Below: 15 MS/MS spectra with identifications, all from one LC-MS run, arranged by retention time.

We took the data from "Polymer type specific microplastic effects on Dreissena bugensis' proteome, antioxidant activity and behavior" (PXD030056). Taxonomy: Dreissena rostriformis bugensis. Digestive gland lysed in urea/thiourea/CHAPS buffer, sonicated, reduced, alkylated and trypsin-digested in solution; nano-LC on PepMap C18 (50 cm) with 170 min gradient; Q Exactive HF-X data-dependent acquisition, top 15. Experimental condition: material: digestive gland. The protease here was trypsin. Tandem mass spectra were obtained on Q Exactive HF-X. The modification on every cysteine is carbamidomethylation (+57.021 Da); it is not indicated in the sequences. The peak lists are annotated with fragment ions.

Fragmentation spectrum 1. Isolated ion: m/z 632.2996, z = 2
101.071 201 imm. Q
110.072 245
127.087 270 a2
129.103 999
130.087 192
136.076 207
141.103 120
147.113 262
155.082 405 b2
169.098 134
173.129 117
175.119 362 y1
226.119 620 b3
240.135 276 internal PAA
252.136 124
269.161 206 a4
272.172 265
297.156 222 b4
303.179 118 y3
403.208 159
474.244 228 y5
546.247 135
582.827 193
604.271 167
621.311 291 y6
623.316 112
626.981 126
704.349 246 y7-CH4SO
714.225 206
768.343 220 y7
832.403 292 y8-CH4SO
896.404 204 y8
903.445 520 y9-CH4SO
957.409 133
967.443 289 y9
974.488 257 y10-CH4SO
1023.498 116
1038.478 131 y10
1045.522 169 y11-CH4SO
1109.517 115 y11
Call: GPAAAQM(+15.99)FGNAGR
Assignment confidence: high

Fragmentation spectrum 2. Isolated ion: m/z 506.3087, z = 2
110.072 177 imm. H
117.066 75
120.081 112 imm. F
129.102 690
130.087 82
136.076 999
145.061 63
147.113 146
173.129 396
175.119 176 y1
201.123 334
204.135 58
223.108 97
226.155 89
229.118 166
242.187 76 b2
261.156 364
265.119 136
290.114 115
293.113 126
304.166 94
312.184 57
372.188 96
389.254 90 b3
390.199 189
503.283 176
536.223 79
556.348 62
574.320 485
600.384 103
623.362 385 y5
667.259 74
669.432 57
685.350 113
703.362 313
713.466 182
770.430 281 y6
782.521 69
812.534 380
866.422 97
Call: IKFPLTHR
Assignment confidence: high

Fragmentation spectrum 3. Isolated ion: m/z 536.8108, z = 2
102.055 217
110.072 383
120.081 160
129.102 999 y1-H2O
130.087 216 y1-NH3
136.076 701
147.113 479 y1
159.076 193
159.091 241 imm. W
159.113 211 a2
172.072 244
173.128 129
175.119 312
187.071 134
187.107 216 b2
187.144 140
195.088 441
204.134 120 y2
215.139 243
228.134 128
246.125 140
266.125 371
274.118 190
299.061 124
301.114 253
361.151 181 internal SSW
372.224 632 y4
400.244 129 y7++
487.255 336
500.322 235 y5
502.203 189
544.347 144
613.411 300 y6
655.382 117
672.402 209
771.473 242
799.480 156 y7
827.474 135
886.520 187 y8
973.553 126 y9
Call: VSSWLKPAGK
Assignment confidence: high

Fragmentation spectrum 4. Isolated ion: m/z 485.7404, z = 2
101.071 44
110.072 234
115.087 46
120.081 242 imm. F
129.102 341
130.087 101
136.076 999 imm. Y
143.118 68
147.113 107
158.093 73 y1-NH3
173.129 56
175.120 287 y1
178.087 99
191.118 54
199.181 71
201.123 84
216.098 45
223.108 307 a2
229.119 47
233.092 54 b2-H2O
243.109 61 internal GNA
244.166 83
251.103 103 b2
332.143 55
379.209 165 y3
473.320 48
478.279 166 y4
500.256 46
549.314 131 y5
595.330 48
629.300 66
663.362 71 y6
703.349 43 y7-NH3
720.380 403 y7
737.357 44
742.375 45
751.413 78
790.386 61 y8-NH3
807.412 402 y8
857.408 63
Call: YSGNAVGFR
Assignment confidence: high

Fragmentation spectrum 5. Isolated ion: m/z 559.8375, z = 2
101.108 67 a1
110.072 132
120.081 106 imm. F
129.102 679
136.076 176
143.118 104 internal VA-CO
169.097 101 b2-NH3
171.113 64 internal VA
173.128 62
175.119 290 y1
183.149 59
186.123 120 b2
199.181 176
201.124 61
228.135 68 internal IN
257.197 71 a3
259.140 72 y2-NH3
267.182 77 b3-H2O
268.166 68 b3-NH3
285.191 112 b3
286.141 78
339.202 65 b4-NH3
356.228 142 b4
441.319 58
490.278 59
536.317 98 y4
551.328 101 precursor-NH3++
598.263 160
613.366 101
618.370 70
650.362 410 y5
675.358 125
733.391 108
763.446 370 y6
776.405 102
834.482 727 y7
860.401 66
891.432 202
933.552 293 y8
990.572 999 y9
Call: KGVAINFITR
Assignment confidence: high

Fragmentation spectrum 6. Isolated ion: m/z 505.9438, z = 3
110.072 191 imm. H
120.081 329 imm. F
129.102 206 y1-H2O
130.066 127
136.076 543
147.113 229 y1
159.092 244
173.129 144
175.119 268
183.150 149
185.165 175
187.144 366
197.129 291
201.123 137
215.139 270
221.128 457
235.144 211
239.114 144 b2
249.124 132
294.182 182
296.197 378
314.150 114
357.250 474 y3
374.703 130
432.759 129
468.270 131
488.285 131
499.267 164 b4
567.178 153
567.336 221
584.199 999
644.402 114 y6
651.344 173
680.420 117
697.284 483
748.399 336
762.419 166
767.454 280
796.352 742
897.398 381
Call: HTIFASNTSSIPIK
Assignment confidence: fairly high

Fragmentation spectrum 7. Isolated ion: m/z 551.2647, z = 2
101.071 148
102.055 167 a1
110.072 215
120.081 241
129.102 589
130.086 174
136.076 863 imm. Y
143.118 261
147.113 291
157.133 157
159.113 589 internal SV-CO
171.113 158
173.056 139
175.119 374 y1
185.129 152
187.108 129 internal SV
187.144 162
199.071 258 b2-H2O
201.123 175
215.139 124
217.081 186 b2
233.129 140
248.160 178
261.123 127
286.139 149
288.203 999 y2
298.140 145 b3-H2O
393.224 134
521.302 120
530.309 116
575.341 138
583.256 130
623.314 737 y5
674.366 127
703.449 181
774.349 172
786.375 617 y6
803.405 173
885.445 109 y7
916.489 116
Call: ESVYGYDIR
Assignment confidence: high

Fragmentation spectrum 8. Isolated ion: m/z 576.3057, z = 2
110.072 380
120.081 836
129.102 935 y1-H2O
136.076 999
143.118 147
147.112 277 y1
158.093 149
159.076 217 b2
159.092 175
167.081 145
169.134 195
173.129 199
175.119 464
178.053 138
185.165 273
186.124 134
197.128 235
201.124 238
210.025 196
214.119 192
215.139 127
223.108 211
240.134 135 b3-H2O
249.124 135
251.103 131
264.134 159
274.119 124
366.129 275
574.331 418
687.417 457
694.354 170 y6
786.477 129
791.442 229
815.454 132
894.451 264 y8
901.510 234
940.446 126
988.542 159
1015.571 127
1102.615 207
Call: TGVSIEMSLSK
Assignment confidence: fairly high

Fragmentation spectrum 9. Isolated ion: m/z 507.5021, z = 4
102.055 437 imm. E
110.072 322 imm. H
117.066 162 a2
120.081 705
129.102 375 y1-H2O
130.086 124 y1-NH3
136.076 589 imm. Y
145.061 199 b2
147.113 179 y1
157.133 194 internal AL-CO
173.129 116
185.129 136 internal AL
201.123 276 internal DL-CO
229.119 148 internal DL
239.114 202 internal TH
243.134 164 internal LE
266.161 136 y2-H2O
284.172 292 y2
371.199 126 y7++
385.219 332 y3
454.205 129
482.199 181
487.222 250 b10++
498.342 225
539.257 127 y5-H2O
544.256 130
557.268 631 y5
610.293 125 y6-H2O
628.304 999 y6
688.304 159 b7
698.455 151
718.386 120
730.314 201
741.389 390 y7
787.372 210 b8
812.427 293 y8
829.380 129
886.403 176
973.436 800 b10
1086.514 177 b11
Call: SGVSHYGVADLEALAGDTHK
Assignment confidence: high

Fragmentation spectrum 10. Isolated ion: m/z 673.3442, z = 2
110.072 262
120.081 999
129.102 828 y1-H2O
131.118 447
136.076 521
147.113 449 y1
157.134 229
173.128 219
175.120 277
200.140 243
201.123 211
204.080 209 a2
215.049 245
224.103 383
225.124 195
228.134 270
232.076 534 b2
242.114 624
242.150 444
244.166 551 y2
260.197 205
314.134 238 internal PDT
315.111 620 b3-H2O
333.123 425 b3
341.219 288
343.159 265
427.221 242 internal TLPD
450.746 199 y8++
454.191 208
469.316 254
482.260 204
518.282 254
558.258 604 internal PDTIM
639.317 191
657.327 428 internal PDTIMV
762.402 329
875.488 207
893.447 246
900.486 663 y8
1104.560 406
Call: ACTLPDTIMVPK
Assignment confidence: fairly high

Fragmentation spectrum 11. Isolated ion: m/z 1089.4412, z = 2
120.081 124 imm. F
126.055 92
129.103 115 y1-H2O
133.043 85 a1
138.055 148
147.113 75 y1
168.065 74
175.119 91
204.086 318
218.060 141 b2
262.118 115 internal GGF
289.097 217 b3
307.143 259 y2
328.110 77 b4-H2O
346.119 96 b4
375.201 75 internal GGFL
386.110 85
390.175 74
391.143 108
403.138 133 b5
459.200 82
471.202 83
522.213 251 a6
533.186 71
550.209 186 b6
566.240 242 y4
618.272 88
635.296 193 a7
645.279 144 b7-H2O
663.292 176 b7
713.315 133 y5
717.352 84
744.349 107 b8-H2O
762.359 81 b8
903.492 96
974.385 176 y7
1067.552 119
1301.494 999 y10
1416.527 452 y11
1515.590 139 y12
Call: CGAGGFLVDPDDCTFCVCK
Assignment confidence: high

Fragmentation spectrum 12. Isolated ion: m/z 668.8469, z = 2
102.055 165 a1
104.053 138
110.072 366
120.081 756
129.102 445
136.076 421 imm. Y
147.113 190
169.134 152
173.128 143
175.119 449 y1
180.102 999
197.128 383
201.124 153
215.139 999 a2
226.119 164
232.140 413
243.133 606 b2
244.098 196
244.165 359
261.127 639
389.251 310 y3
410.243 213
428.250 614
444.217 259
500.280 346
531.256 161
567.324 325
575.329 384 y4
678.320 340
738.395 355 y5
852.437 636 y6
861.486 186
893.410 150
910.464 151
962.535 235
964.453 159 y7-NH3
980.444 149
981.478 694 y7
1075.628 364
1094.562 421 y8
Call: ELLENYWTIR
Assignment confidence: high

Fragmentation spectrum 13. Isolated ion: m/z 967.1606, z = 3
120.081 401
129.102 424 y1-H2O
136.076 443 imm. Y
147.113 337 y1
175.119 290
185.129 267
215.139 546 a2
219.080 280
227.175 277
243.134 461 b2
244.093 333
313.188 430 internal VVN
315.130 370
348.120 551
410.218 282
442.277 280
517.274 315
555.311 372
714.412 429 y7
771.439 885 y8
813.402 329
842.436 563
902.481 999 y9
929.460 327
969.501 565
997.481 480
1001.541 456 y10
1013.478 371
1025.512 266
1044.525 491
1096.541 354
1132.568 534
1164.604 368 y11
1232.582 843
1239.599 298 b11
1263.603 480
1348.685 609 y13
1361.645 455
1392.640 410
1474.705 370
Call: ELPDEDKVELAVVNPSYVMGPVLNGSK
Assignment confidence: fairly high

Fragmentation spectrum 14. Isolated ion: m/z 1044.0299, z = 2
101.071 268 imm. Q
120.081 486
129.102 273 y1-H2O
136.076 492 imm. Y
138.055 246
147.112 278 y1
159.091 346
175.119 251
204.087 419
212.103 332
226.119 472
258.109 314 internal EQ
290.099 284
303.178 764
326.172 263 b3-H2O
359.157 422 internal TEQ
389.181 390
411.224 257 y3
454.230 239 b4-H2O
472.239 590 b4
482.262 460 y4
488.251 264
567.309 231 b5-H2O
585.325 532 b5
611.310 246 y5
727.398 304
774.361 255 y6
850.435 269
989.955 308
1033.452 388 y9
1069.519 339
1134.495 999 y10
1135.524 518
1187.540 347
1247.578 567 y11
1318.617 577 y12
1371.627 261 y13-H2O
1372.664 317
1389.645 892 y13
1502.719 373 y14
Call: LTEQLIAAITSGDYEAYTK
Assignment confidence: high

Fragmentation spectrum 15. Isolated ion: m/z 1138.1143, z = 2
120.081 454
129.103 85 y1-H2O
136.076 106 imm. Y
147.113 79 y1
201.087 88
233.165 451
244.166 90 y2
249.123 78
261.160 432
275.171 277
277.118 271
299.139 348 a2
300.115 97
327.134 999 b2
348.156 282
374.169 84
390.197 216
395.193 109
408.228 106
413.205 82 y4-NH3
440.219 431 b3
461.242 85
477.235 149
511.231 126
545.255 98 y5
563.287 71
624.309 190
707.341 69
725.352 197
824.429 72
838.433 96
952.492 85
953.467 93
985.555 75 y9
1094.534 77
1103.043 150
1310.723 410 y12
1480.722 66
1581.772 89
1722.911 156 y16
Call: YYILPDSLPLDTLLIDDAPK
Assignment confidence: fairly high